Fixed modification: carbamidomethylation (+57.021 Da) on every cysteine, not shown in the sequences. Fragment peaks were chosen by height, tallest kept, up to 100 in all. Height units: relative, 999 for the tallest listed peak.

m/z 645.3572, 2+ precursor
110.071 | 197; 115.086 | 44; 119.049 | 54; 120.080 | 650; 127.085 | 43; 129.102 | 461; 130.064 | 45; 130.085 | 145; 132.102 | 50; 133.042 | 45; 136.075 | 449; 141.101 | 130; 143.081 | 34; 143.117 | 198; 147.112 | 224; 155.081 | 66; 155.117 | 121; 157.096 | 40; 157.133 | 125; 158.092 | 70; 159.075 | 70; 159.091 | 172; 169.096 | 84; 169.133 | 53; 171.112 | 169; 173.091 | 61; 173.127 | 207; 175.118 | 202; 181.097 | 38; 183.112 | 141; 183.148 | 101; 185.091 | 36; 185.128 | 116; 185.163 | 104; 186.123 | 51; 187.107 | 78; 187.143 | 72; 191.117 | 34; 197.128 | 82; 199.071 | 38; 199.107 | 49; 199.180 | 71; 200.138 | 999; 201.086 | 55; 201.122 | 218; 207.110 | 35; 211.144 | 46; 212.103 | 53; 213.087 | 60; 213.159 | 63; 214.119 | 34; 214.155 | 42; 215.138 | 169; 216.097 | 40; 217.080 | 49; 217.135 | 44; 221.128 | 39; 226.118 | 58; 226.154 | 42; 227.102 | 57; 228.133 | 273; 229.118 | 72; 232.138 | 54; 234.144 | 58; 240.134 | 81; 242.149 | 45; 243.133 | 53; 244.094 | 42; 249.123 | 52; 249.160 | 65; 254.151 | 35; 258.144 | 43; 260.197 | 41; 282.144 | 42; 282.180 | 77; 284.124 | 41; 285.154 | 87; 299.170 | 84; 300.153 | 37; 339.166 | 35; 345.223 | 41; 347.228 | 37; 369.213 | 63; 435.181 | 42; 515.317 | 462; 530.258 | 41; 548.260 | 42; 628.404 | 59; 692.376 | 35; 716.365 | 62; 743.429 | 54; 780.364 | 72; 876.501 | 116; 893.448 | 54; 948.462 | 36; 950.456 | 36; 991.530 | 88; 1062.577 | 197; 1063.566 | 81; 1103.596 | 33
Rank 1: NIADTFLPALSK (0.99)
Modified residues: none
Chemical formula: C59H96N14O18
Mass error: -2.2 ppm
Bond coverage: 7 of 11
Measured neutral mass: 1288.700 Da
Order taken from the database: N1-I2, D4-F6, P8-A9
What each peak is:
Imm-F: 120.080
y1-H2O: 129.102
y1-NH3: 130.085
y1: 147.112
a2: 200.138
b2: 228.133
y2: 234.144
b3-NH3: 282.144
internal LPA: 282.180
b3: 299.170
internal IAD: 300.153
y3: 347.228
internal PALS: 369.213
y5: 515.317
y6: 628.404
y10: 1062.577

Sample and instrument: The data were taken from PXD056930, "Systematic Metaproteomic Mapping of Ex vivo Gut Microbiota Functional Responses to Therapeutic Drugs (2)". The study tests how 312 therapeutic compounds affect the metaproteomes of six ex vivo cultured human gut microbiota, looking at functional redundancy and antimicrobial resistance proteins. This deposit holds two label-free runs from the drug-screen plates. Conditions of this sample: organism: human gut metagenome; material: feces (ex vivo cultured gut microbiota). enzyme=trypsin. Fragmentation was carried out by HCD, with Orbitrap Exploris 480 as the instrument.